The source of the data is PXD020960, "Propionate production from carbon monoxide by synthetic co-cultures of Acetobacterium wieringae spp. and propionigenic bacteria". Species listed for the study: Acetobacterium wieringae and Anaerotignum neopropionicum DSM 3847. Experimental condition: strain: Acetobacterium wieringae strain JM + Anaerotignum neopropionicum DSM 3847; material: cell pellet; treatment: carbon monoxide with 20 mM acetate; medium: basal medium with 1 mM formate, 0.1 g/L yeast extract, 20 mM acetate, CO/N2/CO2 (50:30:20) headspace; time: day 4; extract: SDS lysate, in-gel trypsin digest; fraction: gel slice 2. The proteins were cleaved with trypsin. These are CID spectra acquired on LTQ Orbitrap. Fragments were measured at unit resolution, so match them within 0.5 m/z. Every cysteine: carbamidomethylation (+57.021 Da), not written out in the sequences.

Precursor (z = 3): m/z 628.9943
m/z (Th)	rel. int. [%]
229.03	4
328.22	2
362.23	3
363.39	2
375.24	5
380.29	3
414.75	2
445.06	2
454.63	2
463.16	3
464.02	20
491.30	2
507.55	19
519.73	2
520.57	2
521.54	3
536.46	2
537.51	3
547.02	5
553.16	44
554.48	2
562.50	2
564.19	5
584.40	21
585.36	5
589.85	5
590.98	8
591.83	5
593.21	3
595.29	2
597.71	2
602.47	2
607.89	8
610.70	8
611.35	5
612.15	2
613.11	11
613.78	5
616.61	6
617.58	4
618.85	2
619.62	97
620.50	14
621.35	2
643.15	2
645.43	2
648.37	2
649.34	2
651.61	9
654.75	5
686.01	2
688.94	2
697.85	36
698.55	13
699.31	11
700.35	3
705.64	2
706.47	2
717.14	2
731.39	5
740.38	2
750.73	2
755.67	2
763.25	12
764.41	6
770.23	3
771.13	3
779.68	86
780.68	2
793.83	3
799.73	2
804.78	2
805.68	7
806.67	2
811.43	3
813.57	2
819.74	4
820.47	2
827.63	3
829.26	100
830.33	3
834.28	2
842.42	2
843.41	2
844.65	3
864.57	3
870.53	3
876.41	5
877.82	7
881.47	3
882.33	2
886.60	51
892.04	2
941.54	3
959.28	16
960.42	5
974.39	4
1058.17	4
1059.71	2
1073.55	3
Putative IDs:
#1 IDVYSEHDVKDPVGIAK [near certain]
Chemical formula: C84H133N21O28; Explained intensity: 49%; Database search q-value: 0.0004; Source protein: Signal recognition particle protein (ffh, A0ABY6HA56); Measured neutral mass: 1883.961 Da
Peak identities: y6 = 584.40; y9 2+ = 464.02; y11 2+ = 589.85; y13 2+ = 697.85; y14 2+ = 779.68; y15 2+ = 829.26; y15 3+ = 553.16; y16 2+ = 886.60; b2 = 229.03; b4 = 491.30; b8 = 959.28; b11 2+ = 651.61; y6 isotope = 585.36; b8 isotope = 960.42